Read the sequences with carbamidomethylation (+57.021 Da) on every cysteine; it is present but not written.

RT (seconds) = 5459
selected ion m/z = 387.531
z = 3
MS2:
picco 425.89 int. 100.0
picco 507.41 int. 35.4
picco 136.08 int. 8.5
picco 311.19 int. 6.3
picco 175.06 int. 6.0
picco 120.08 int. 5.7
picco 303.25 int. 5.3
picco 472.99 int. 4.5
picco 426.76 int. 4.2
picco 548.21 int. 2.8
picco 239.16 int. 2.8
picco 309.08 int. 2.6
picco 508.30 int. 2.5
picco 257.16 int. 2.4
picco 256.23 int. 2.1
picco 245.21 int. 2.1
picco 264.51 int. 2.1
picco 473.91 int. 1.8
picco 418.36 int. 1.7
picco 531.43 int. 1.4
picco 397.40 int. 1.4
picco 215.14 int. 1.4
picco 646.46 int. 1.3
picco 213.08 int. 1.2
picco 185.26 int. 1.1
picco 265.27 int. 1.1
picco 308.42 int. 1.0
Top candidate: FYGFDIDKR, probability 99%
Formula: C55H77N13O15
Matched intensity: 79%
From protein: RNA methyltransferase (B9G79_13820, A0A1Z3NAX0)
Location: 255-263
Annotation: 425.89 = y7(2+), 507.41 = y8(2+), 136.08 = imm Y, 311.19 = b2, 175.06 = y1, 303.25 = y2, 531.43 = y4, 646.46 = y5

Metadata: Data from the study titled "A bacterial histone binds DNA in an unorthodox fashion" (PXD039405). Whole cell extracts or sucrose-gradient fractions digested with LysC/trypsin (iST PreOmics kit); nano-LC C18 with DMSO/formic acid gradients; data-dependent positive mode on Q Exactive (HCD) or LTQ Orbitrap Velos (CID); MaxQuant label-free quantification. Proteins were cut into peptides with trypsin. Fragmented using CID. Fragment tolerance: 0.5 m/z.